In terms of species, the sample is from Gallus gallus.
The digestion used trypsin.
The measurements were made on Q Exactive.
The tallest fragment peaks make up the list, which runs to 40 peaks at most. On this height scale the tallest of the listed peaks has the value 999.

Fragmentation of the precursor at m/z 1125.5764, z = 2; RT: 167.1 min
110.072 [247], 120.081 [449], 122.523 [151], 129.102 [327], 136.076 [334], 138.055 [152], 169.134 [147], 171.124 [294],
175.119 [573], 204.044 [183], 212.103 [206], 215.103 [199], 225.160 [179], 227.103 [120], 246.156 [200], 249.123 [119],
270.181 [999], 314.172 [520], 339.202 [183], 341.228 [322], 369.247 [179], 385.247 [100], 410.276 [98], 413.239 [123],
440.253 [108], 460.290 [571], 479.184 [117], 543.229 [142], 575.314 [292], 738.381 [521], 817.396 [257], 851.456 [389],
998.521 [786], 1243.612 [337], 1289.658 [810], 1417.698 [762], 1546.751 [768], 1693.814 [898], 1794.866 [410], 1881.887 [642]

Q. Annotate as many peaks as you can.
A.
175.119	y1
246.156	y2
460.290	y4
575.314	y5
738.381	y6
851.456	y7
998.521	y8
1289.658	y10
1417.698	y11
1546.751	y12
1693.814	y13
1794.866	y14
1881.887	y15
270.181	b3
369.247	b4
341.228	y3-18
249.123	internal-TF
120.081	Imm-F
136.076	Imm-Y

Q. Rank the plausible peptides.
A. {"LGVVSTFEQYQFLYDTIAR": "99%"}

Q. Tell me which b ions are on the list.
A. b3 and b4.

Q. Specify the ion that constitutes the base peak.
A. m/z 270.181 = b3; the first 3 residues (LGV), charge 1+.

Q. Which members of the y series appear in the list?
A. y1, y2, y4, y5, y6, y7, y8, y10, y11, y12, y13, y14 and y15.

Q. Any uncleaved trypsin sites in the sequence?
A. No missed sites.